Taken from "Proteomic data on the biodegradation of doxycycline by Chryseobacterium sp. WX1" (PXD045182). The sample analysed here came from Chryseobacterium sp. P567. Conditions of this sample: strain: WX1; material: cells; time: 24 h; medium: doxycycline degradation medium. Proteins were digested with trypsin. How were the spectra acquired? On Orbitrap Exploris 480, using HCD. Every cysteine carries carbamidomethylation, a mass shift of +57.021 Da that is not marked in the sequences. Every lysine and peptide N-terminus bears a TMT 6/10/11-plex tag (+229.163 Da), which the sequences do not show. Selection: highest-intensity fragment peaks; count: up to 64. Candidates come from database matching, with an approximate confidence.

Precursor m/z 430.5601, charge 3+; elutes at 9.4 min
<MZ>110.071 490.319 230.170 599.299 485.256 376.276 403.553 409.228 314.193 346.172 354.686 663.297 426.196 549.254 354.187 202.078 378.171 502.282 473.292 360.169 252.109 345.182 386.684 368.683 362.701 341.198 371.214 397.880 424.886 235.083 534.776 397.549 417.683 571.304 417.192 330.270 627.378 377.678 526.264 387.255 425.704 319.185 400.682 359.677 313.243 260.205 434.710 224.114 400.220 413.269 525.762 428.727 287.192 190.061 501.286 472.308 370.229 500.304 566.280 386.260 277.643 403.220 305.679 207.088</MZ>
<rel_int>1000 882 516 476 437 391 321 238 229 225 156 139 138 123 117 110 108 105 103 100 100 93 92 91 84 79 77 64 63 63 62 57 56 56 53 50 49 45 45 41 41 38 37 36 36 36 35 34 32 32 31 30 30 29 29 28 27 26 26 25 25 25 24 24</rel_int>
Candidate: GM[Oxidation]DNHNK, confident
Molecular formula: C47[13C]8H90N14[15N]2O17S; Matched intensity: 64%; Bonds covered: 6 of 6; Measured neutral mass: 1288.658 Da
Peak identities: y1 +K (376.28) | y2 +N (490.32) | y3 +H (627.38) | y3^2 (314.19) | y4^2 +N (371.21) | y5^2 +D (428.73) | b1 +G (287.19) | b3 +M[Oxidation]D (549.25) | b4 +N (663.30) | b5^2 +H (400.68) | y2-18 (472.31) | y2-17 (473.29) | y3-17^2 (305.68) | y4-17^2 (362.70) | b2-64 (370.23) | b3-64 (485.26) | b4-64 (599.30) | prec-64^3 (409.23) | prec-17^3 (424.89) | NH-28 internal (224.11) | NH internal (252.11) | H immonium (110.07) | tag ion (230.17)